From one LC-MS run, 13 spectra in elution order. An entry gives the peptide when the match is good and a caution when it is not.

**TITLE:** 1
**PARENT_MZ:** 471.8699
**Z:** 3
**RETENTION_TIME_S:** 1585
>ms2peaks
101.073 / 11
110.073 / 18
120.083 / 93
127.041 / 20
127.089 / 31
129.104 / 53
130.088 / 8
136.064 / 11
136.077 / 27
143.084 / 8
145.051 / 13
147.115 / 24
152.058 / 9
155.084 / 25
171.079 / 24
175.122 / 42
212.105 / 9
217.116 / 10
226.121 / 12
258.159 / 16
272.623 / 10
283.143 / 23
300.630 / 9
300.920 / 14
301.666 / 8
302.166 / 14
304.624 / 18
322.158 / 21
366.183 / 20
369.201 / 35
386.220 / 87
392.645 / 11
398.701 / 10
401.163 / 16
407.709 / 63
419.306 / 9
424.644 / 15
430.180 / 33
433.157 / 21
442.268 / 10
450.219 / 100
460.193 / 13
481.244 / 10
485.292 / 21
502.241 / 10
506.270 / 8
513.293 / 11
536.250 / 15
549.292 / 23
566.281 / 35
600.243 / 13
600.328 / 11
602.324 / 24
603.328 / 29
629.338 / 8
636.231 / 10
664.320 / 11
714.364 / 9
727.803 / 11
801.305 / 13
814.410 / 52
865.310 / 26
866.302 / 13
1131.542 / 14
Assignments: y1 (175.122), y2 (322.158), y3 (450.219), y4 (549.292), y5 (664.320), b5 (636.231), b7 (865.310), b7²⁺ (433.157), y2-CH4SO (258.159), y3-CH4SO (386.220), y4-CH4SO (485.292), y6-CH4SO (714.364), b7-NH3²⁺ (424.644), imm Q (101.073), imm H (110.073), imm F (120.083)
Match: MM(+31.99)HGFNDVQM(+15.99)R (50%); or M(+31.99)MHGFNDVQM(+15.99)R (35%)
The peaks do not settle the modification site.
Observed mass: 1412.588 Da

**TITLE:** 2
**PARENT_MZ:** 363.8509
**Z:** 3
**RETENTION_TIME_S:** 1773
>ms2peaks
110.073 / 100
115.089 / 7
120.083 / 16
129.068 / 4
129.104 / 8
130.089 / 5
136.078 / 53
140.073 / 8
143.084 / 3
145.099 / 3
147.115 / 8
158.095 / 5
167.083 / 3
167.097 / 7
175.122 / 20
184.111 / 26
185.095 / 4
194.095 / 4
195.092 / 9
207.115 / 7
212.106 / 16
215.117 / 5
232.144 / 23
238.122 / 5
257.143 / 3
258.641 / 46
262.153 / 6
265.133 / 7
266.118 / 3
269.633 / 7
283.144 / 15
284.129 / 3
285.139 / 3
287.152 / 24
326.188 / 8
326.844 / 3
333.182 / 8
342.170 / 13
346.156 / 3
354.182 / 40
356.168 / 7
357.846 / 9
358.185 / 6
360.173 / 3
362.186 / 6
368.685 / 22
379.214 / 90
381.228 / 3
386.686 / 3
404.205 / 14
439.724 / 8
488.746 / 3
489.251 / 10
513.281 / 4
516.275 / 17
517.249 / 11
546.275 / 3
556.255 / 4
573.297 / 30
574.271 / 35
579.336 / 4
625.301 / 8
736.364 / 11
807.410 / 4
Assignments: y1 (175.122), y2 (232.144), y3 (379.214), y4 (516.275), y4²⁺ (258.641), y5 (573.297), y5²⁺ (287.152), y6 (736.364), y6²⁺ (368.685), y7²⁺ (404.205), y8²⁺ (439.724), b2 (212.106), b3 (283.144), b4 (354.182), b5 (517.249), b6 (574.271), b7²⁺ (356.168), y1-NH3 (158.095), y2-NH3 (215.117), y3-NH3 (362.186), y6-NH3²⁺ (360.173), b2-H2O (194.095), b3-H2O (265.133), b3-NH3 (266.118), b6-H2O (556.255), a2 (184.111), a4 (326.188), a5 (489.251), a6 (546.275), prec-H2O³⁺ (357.846), int(AA-CO) (115.089), int(AA) (143.084), int(GH-CO) (167.097), int(GH) (195.092), int(HF-CO) (257.143), int(HF) (285.139), imm H (110.073), imm F (120.083), imm Y (136.078)
Match: QT(-18.01)AAYGHFGR (90%)
Calculated mass: 1088.5152 Da; Observed mass: 1088.531 Da

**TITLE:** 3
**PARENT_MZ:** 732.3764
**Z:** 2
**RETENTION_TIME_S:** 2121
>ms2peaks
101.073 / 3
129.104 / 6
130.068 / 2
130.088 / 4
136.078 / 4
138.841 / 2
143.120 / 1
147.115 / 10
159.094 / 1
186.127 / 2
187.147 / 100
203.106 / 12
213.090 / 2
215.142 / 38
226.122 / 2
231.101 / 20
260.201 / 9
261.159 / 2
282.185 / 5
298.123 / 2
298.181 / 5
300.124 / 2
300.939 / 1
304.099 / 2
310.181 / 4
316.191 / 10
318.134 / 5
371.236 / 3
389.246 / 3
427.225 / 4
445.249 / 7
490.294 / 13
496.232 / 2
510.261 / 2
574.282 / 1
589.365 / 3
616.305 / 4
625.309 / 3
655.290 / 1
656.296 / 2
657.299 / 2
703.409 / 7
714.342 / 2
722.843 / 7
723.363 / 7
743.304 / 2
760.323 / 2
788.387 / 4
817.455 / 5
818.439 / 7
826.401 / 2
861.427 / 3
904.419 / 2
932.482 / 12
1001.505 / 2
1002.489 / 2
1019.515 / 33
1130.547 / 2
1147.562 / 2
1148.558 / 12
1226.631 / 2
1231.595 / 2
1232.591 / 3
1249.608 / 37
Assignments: y1 (147.115), y2 (260.201), y3 (389.246), y4 (490.294), y5 (589.365), y6 (703.409), y7 (818.439), y8 (932.482), y9 (1019.515), y9²⁺ (510.261), y10 (1148.558), y11 (1249.608), y11²⁺ (625.309), b2 (215.142), b3 (316.191), y1-H2O (129.104), y1-NH3 (130.088), y3-H2O (371.236), y9-H2O (1001.505), y9-NH3 (1002.489), y10-H2O (1130.547), y11-H2O (1231.595), y11-NH3 (1232.591), y11-H2O²⁺ (616.305), b3-H2O (298.181), b4-H2O (427.225), a2 (187.147), prec-H2O²⁺ (723.363), int(TE-CO) (203.106), int(TE-H2O) (213.090), int(TE) (231.101), int(TES-H2O) (300.124), int(TES) (318.134)
Match: TITESNN(+0.98)NVTEIK (65%); or TITESN(+0.98)NNVTEIK (30%)
The peaks do not settle the modification site.
Observed mass: 1462.738 Da

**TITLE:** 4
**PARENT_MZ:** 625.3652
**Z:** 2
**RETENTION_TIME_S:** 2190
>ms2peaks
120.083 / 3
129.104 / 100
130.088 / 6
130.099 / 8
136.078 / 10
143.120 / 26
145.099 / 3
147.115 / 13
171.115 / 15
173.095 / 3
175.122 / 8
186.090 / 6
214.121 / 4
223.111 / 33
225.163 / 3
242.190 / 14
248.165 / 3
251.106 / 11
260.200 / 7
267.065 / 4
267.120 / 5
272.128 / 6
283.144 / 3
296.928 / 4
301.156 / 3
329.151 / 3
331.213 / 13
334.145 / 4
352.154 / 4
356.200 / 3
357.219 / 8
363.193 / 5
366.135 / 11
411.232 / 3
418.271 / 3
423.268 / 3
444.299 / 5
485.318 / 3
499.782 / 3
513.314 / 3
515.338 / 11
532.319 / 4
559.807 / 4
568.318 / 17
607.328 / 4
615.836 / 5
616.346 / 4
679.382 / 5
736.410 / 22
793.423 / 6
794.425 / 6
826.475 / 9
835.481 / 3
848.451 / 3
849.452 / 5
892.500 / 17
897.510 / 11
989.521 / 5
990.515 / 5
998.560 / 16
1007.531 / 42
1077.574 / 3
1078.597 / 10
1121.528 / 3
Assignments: y1 (147.115), y2 (260.200), y4 (418.271), y5 (532.319), y6 (679.382), y7 (736.410), y8 (835.481), y9 (892.500), y10 (1007.531), y11²⁺ (568.318), b2 (242.190), b3 (357.219), b5 (513.314), b10 (989.521), y1-H2O (129.104), y1-NH3 (130.088), y10-NH3 (990.515), y11-NH3²⁺ (559.807), b2-NH3 (225.163), a5 (485.318), prec-NH3²⁺ (616.346), int(GVG) (214.121), int(DGV) (272.128), int(KDG) (301.156), int(DGVG) (329.151), imm F (120.083)
Match: LKDGVGFNGTIK selected as M+1 (99%)
Calculated mass: 1247.6874 Da; Observed mass: 1248.716 Da (M+1 peak)

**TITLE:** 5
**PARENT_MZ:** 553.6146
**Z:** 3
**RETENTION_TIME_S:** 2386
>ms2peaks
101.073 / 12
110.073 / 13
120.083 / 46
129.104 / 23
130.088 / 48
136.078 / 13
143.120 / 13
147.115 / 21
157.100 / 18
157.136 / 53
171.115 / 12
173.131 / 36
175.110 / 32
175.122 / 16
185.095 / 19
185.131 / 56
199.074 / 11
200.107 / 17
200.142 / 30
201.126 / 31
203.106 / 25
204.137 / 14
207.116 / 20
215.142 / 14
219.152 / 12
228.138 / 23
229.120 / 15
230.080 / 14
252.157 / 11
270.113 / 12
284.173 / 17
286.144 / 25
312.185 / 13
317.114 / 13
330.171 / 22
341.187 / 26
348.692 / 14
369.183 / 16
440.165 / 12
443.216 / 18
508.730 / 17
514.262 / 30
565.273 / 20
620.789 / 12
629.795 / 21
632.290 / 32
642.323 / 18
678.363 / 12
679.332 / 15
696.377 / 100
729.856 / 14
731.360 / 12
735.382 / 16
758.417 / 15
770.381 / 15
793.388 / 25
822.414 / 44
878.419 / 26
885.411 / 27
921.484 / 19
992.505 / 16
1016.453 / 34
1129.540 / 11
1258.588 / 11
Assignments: y1 (147.115), y2 (284.173), y6 (696.377), y6²⁺ (348.692), y1-NH3 (130.088), y6-H2O (678.363), y6-NH3 (679.332), b2-H2O (199.074), b3-H2O (270.113), b4-H2O (369.183), imm H (110.073), imm F (120.083)
Match: ESAVFSN(+0.98)NIPESVHK (20%); or ESAVFSNN(+0.98)IPESVHK (20%)
The peaks do not settle the modification site.
Observed mass: 1657.822 Da

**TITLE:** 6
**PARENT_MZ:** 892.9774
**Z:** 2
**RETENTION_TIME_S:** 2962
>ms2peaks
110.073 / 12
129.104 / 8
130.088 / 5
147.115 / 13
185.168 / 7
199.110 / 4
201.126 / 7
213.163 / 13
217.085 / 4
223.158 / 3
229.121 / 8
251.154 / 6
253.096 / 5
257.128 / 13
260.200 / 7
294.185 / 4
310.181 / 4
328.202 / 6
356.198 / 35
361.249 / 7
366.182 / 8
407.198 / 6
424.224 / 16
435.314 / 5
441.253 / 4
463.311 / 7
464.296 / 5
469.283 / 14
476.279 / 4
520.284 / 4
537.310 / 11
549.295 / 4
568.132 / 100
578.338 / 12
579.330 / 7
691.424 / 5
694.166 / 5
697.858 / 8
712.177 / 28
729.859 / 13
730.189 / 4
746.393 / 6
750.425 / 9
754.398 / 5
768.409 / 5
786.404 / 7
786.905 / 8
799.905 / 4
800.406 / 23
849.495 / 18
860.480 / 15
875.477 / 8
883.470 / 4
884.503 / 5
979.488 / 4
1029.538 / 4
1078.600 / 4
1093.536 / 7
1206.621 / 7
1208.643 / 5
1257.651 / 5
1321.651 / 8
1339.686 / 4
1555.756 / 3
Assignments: y1 (147.115), y2 (260.200), y3 (361.249), y4 (476.279), y9 (979.488), y10 (1093.536), y11 (1206.621), y12 (1321.651), y13²⁺ (729.859), y14²⁺ (786.404), b2 (213.163), b4 (463.311), b5 (578.338), b6 (691.424), y1-H2O (129.104), y1-NH3 (130.088), y10-CH4SO (1029.538), y12-CH4SO (1257.651), y13-CH4SO²⁺ (697.858), y14-CH4SO²⁺ (754.398), a2 (185.168), a4 (435.314), prec-CH4SO²⁺ (860.480), prec-H2O²⁺ (883.470), int(LHD) (366.182), imm H (110.073), y14²⁺ M+1 (786.905)
Match: LVLHDINGDM(+15.99)LADTLK selected as M+1 (99%)
Calculated mass: 1782.9186 Da; Observed mass: 1783.940 Da (M+1 peak)

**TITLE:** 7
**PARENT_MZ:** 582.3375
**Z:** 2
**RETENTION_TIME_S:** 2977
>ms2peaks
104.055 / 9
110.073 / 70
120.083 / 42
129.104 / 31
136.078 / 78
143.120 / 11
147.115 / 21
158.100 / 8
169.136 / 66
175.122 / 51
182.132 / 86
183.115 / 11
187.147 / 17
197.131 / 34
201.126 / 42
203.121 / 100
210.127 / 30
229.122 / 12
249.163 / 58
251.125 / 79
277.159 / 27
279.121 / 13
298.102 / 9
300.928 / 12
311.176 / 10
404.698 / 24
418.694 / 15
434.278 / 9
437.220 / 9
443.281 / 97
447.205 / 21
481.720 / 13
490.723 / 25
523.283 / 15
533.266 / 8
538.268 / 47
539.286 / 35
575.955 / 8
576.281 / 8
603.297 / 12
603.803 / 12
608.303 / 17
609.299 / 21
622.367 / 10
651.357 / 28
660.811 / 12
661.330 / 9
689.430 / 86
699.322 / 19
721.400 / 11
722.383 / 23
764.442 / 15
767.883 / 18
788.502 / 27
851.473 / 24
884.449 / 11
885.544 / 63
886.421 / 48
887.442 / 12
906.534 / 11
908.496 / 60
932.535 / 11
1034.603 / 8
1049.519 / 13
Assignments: y1 (147.115), y7 (689.430), y8 (788.502), y9²⁺ (443.281), b2 (279.121), y1-H2O (129.104), y9-H2O²⁺ (434.278), a2 (251.125), imm M (104.055), imm F (120.083)
Match: FMPVGTLATVK (80%)
Observed mass: 1162.660 Da

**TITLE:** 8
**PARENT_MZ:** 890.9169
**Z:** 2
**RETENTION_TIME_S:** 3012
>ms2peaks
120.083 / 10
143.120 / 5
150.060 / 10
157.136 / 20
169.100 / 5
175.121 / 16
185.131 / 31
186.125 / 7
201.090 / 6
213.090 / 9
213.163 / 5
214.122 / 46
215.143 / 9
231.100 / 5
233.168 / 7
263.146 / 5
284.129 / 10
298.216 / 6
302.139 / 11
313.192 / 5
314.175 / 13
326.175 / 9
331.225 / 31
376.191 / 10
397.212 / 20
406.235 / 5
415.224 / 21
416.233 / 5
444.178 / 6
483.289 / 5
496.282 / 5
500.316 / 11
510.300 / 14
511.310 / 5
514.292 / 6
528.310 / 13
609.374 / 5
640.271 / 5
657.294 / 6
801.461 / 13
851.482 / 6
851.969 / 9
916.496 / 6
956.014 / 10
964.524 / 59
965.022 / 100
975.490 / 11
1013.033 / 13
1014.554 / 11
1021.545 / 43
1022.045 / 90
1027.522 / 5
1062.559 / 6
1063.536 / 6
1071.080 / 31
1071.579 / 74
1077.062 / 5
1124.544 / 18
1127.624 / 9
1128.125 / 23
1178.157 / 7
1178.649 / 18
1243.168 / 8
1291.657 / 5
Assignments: y1 (150.060), y2 (263.146), y10 (1124.544), b2 (214.122), b3 (313.192), b6 (657.294), b6-NH3 (640.271), a2 (186.125), imm F (120.083)
Match: VNVDDNPDTSKEFGIM (75%)
Observed mass: 1779.819 Da

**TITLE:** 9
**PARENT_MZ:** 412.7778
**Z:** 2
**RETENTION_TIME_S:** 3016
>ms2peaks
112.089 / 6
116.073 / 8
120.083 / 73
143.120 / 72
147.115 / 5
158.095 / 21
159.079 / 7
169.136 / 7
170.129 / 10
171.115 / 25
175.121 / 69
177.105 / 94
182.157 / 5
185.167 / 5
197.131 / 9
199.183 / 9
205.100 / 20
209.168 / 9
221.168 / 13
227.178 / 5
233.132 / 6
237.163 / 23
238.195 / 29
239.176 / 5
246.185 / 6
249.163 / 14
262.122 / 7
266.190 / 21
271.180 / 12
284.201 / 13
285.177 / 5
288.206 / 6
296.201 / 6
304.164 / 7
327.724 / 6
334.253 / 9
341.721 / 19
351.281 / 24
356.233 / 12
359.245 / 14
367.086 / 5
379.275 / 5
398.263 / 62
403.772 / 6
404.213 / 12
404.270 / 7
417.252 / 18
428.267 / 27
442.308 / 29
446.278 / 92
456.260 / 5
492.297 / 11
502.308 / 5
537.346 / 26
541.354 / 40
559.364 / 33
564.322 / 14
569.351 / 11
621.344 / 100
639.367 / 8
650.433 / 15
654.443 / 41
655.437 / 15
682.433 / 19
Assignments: y1 (175.121), y2 (288.206), y3 (359.245), y4 (428.267), y5 (541.354), y5²⁺ (271.180), y6 (654.443), y6²⁺ (327.724), b2 (171.115), b3 (284.201), b6 (537.346), b7 (650.433), y1-NH3 (158.095), b3-H2O (266.190), b4-H2O (379.275), a2 (143.120), prec-H2O²⁺ (403.772), int(LIS(-18.01)) (296.201), imm R-NH3 (112.089)
Match: GLLIS(-18.01)AIR (35%)
Observed mass: 823.541 Da

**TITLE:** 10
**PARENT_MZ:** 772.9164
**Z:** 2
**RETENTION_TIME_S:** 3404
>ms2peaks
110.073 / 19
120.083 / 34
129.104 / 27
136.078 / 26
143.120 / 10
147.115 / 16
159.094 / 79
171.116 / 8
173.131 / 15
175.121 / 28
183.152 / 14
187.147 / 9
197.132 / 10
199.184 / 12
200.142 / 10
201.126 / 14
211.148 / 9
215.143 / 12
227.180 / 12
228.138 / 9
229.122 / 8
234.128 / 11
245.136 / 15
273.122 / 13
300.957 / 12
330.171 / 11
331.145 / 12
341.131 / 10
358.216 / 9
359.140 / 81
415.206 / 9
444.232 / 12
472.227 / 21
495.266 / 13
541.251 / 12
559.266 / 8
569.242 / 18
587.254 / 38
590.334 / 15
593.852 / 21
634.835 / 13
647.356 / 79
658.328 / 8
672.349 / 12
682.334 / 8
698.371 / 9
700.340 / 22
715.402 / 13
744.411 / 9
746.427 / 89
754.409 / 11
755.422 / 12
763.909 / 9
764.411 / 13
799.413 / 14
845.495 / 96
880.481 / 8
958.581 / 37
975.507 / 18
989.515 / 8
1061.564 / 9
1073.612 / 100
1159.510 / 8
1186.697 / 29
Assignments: y1 (175.121), y5 (590.334), y6 (647.356), y7 (746.427), y8 (845.495), y9 (958.581), y10 (1073.612), y11 (1186.697), y11²⁺ (593.852), y13²⁺ (715.402), b3 (359.140), b4 (472.227), b5 (587.254), b6 (700.340), b7 (799.413), b3-H2O (341.131), b5-H2O (569.242), b6-H2O (682.334), a3 (331.145), a4 (444.232), a6 (672.349), prec-H2O²⁺ (763.909), prec-NH3²⁺ (764.411), int(ID-CO) (201.126), int(ID) (229.122), int(WID) (415.206), imm W (159.094)
Match: N(+0.98)GWIDIVVGGETKR (99%)
Calculated mass: 1543.7995 Da; Observed mass: 1543.818 Da

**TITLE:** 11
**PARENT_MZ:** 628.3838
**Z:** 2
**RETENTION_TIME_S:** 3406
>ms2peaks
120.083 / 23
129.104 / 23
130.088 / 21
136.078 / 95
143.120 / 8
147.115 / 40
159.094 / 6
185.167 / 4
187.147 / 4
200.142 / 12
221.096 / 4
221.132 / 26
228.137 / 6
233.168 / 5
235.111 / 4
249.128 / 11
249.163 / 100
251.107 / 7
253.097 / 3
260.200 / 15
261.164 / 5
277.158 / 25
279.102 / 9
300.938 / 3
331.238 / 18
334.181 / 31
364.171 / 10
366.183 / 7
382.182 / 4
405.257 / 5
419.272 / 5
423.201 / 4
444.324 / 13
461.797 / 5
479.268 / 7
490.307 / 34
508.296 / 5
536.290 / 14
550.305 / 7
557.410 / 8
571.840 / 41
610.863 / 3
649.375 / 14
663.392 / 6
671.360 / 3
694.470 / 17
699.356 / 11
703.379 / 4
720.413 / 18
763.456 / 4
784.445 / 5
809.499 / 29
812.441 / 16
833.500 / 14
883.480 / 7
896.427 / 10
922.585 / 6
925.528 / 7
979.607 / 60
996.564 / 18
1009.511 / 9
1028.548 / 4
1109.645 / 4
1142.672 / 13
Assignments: y1 (147.115), y2 (260.200), y3 (331.238), y4 (444.324), y5 (557.410), y6 (694.470), y7 (809.499), y7²⁺ (405.257), y8 (922.585), y8²⁺ (461.797), y9 (979.607), y9²⁺ (490.307), y10 (1142.672), y10²⁺ (571.840), b2 (277.158), b3 (334.181), b6 (699.356), b7 (812.441), b8 (925.528), b9 (996.564), b10 (1109.645), y1-H2O (129.104), y1-NH3 (130.088), a2 (249.163), a6 (671.360), a7 (784.445), int(YG) (221.096), int(DH) (253.097), int(IDH) (366.183), int(GIDH) (423.201), int(IDHL) (479.268), imm Y (136.078)
Match: LYGIDHLIALK (99%)
Calculated mass: 1254.7336 Da; Observed mass: 1254.753 Da

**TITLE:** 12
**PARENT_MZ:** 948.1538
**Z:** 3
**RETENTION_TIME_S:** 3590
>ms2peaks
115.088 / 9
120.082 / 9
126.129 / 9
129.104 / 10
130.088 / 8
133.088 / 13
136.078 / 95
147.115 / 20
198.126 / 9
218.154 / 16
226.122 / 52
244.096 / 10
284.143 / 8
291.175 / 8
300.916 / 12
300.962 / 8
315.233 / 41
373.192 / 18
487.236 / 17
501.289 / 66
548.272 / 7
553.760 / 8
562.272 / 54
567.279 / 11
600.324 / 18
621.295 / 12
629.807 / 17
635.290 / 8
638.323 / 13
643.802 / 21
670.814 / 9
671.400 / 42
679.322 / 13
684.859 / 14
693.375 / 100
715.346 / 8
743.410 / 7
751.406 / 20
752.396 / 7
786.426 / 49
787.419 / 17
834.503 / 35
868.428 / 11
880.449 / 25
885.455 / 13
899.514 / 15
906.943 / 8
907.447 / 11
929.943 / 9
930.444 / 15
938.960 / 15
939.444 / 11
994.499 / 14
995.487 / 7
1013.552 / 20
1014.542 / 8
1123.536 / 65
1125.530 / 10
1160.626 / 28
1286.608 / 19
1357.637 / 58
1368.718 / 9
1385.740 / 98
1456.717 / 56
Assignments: y1 (147.115), y2 (218.154), y4 (501.289), y6 (671.400), y7 (786.426), y8 (899.514), y9 (1013.552), y10 (1160.626), y12 (1385.740), y12²⁺ (693.375), b5 (567.279), b5²⁺ (284.143), b6 (638.323), b7 (751.406), b8 (880.449), b9 (994.499), b10 (1123.536), b10²⁺ (562.272), b11 (1286.608), b11²⁺ (643.802), b12 (1357.637), b12²⁺ (679.322), b13 (1456.717), y1-H2O (129.104), y1-NH3 (130.088), y12-NH3 (1368.718), y12-NH3²⁺ (684.859), b6-NH3 (621.295), b10-NH3²⁺ (553.760), b11-NH3²⁺ (635.290), b12-NH3²⁺ (670.814), int(PQ-CO) (198.126), int(PQ) (226.122), int(EN) (244.096), int(PQF) (373.192), int(PQFN) (487.236), int(PQFNL) (600.324), imm F (120.082), imm Y (136.078)
Match: AMLNHALENEYAVPQFNLN(+0.98)GLPWAK selected as M+1 (90%)
Calculated mass: 2840.3956 Da; Observed mass: 2841.440 Da (M+1 peak)

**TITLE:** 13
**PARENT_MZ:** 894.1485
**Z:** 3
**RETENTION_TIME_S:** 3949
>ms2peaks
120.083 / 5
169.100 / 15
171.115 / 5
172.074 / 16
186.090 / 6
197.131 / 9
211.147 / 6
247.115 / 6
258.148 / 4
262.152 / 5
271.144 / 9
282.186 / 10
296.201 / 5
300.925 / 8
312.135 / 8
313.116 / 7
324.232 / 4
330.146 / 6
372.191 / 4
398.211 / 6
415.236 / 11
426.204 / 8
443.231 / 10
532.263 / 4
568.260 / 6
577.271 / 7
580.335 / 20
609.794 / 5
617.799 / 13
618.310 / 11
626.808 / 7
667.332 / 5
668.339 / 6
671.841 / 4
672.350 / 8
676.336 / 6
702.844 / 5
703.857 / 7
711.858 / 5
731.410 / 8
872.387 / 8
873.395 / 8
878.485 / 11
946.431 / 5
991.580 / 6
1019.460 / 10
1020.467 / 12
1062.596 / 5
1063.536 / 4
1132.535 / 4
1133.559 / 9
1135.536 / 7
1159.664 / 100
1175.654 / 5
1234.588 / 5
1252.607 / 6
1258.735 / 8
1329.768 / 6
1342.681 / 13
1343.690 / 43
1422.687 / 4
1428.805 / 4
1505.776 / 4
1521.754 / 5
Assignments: y2 (262.152), y6 (731.410), y7 (878.485), y8 (991.580), y9 (1062.596), y10 (1159.664), y10²⁺ (580.335), y11 (1258.735), y12 (1329.768), y13 (1428.805), b2 (172.074), b3 (271.144), b11²⁺ (577.271), b12 (1252.607), b12²⁺ (626.808), b13²⁺ (676.336), b14 (1422.687), b14²⁺ (711.858), b15 (1521.754), b11-H2O (1135.536), b11-H2O²⁺ (568.260), b12-H2O (1234.588), b12-H2O²⁺ (617.799), b13-H2O²⁺ (667.332), b14-H2O²⁺ (702.844), int(PA) (169.100), int(VA) (171.115), int(VP) (197.131), int(PAL) (282.186), int(NVPS) (398.211), imm F (120.083)
Match: GNVPSH(+15.99)TEIDSVVAVPALFLQEVSR (55%); or GNVP(+15.99)SHTEIDSVVAVPALFLQEVSR (15%)
The peaks do not settle the modification site.
Observed mass: 2679.424 Da

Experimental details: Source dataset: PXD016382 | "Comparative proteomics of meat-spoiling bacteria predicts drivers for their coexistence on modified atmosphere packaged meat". The protein sample was treated with trypsin for digestion. MS/MS on Q Exactive HF-X, fragmentation by HCD.